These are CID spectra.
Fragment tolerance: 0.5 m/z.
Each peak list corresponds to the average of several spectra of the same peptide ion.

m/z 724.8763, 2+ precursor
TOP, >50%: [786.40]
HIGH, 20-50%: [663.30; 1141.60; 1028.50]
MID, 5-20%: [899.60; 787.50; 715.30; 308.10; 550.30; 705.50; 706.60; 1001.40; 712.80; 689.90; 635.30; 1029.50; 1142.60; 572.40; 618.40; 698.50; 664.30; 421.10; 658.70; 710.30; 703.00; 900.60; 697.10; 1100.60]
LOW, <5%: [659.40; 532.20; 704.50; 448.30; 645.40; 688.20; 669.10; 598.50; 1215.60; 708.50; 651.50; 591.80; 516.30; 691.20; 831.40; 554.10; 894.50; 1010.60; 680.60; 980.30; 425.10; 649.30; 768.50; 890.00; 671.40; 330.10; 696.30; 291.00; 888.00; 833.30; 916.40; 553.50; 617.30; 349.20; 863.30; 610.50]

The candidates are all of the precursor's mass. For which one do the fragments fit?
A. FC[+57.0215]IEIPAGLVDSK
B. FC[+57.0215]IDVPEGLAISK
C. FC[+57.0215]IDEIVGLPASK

A: FC[+57.0215]IEIPAGLVDSK.

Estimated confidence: secure
What each peak is:
y3+	349.20
y4+	448.30
y6+	618.40
y8+	786.40
y9+	899.60
y10+	1028.50
y11+	1141.60
b2+	308.10
b3+	421.10
b4+	550.30
b5+	663.30
b7+	831.40
b9+	1001.40
b10+	1100.60
b11+	1215.60
y7-H2O+	671.40
y8-H2O+	768.50
y10-H2O+	1010.60
b4-H2O+	532.20
b5-H2O+	645.40
a5+	635.30
b5+ isotope	664.30
y8+ isotope	787.50
y9+ isotope	900.60
y10+ isotope	1029.50
y11+ isotope	1142.60